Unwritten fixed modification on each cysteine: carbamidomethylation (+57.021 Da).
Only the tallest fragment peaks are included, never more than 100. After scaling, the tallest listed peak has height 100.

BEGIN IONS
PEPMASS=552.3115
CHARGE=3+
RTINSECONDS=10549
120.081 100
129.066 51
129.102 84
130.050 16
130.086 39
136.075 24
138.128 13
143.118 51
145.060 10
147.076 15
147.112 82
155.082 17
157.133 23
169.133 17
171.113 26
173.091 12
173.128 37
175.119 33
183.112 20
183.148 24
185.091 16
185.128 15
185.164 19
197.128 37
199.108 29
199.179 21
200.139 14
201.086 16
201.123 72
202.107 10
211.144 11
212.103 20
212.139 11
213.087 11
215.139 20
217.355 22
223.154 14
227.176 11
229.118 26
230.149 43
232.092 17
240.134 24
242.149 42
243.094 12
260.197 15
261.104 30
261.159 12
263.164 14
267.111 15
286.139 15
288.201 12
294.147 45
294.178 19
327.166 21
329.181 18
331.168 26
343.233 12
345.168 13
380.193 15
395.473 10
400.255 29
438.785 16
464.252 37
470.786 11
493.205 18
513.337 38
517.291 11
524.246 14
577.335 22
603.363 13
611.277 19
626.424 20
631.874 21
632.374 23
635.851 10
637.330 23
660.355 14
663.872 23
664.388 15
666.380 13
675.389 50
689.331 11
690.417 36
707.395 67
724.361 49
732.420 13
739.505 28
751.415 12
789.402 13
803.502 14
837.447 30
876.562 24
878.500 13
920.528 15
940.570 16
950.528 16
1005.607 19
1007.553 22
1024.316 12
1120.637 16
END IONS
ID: GALSGSLEHLILGLM(+15.99)K
How sure: 0.99
Mods: oxidation on M15 | Chemical formula: C73H127N19O22S | Backbone bonds with an ion: 10 of 15 | Source protein: Annexin (anxa2b, A8E5G1) | Position in protein: 88-103 | Order not shown by the fragments: G1-A2, G5-E8, G13-L14
Peak identities:
ion	m/z
b2	129.066
y1-H2O	129.102
y1-NH3	130.086
y1	147.112
y2-CH4SO	230.149
int. SGS	232.092
b3	242.149
y2	294.147
b4	329.181
y3-CH4SO	343.233
int. LEH	380.193
y4-CH4SO	400.255
y8-CH4SO^2+	438.785
y4	464.252
y8^2+	470.786
y5-CH4SO	513.337
y5	577.335
y6-CH4SO	626.424
y12-CH4SO^2+	631.874
y12-CH4SO^2+ 13C	632.374
y12^2+	663.872
y13-CH4SO^2+	675.389
y6	690.417
y13^2+	707.395
y7-CH4SO	739.505
y7	803.502
y8-CH4SO	876.562
y8	940.570
y9-CH4SO	1005.607

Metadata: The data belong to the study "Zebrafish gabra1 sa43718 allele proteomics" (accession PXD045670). This sample is of Danio rerio origin. Recorded for this sample: material: whole brain homogenate. The proteins underwent trypsin digestion. Mass spectrometer: Q Exactive.